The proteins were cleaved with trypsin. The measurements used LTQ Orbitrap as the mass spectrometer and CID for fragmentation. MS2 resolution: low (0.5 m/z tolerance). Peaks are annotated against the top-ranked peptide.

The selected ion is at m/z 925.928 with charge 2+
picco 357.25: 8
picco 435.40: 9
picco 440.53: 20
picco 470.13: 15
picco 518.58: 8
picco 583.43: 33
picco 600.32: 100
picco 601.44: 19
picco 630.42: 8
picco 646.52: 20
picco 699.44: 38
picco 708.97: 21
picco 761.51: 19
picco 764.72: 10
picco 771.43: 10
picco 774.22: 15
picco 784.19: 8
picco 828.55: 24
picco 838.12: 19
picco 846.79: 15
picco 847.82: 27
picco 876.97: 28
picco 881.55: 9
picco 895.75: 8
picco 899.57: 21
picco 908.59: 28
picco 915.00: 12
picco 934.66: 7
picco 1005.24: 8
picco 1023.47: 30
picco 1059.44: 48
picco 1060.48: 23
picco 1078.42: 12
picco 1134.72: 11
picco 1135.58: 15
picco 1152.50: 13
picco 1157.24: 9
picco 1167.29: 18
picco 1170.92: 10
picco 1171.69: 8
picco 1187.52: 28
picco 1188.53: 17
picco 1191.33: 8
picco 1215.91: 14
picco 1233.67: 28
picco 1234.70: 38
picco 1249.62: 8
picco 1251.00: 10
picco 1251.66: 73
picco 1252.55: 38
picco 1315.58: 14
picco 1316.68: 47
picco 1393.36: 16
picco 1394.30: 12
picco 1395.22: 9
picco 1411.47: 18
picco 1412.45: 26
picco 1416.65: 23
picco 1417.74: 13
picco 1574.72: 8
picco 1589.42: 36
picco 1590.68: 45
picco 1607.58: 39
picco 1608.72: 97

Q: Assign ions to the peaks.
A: 440.53 [y4]; 600.32 [y5]; 699.44 [y6]; 828.55 [y7]; 899.57 [y8]; 1059.44 [y9]; 1187.52 [y10]; 1315.58 [y11]; 1416.65 [y12]; 708.97 [y12^2]; 435.40 [b4]; 1023.47 [b9]; 1152.50 [b10]; 1251.66 [b11]; 1411.47 [b12]; 1607.58 [b14]; 881.55 [y8-18]; 774.22 [b7-18]; 934.66 [b8-18]; 1135.58 [b10-17]; 1233.67 [b11-18]; 1590.68 [b14-17]; 601.44 [y5 13C]; 1060.48 [y9 13C]; 1188.53 [y10 13C]; 1252.55 [b11 13C]; 1417.74 [y12 13C]

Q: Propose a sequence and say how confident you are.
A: GTFETQQC[Carbamidomethyl]AEVC[Carbamidomethyl]PVPK (99%)

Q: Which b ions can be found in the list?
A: b4, b9, b10, b11, b12 and b14.

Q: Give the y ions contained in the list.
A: y4, y5, y6, y7, y8, y9, y10, y11 and y12.

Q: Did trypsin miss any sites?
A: No missed cleavages.

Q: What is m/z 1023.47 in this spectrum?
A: m/z 1023.47 = b9; the first 9 residues (GTFETQQCA), charge 1+.